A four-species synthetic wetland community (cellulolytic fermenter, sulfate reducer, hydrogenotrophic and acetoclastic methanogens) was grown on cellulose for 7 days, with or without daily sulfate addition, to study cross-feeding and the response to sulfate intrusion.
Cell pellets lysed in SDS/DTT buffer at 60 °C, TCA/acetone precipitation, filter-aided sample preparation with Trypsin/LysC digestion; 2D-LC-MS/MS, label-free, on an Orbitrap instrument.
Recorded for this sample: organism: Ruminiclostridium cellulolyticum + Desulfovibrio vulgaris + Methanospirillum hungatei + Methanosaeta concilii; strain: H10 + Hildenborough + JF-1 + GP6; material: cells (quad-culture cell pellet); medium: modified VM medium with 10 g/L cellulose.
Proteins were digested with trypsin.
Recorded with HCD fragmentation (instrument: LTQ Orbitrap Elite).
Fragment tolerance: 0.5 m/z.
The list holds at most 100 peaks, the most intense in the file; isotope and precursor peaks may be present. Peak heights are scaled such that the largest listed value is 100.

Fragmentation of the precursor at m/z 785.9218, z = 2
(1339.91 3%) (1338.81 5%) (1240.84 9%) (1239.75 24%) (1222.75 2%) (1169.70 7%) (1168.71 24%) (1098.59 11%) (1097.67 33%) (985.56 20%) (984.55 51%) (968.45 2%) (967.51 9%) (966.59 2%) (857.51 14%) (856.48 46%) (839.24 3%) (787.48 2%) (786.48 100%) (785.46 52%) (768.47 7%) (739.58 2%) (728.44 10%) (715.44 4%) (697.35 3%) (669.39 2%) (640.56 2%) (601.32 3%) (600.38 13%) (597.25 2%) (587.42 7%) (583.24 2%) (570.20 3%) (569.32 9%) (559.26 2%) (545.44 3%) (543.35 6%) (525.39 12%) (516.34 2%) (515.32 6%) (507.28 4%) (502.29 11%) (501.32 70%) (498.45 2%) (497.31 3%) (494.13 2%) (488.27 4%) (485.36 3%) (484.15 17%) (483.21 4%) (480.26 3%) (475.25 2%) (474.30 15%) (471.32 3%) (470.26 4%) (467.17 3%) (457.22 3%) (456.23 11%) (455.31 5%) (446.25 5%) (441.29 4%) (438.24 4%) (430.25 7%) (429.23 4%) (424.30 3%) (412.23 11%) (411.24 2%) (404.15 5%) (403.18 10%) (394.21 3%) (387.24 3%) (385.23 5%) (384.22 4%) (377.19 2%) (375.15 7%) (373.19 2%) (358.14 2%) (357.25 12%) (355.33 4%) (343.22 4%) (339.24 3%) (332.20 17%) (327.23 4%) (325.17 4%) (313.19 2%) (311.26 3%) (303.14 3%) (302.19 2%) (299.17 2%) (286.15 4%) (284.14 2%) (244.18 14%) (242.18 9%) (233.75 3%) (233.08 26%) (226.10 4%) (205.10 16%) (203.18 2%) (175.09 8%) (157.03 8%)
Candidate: TMVAALQAGQVPTQR [0.99]
Formula: C66H115N21O21S
Calculated mass: 1569.8297 Da
Matched intensity: 57%
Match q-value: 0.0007
Taxon: Ruminiclostridium cellulolyticum
Precursor neutral mass: 1569.829 Da
Termini: one end was not made by the enzyme
Order taken from the database: T1-M2, A8-G9, P12-T13
Annotation: 175.09 y1; 303.14 y2; 501.32 y4; 600.38 y5; 728.44 y6; 856.48 y8; 984.55 y9; 1097.67 y10; 1168.71 y11; 1239.75 y12; 1338.81 y13; 233.08 b2; 332.20 b3; 403.18 b4; 474.30 b5; 587.42 b6; 715.44 b7; 286.15 y2-NH3; 387.24 y3-NH3; 966.59 y9-H2O; 967.51 y9-NH3; 1222.75 y12-NH3; 385.23 b4-H2O; 456.23 b5-H2O; 569.32 b6-H2O; 697.35 b7-H2O; 205.10 a2; 375.15 a4; 446.25 a5; 457.22 b5-H2O iso1; 475.25 b5 iso1; 502.29 y4 iso1; 570.20 b6-H2O iso1; 601.32 y5 iso1; 857.51 y8 iso1; 968.45 y9-NH3 iso1; 985.56 y9 iso1; 1098.59 y10 iso1; 1169.70 y11 iso1; 1240.84 y12 iso1; 1339.91 y13 iso1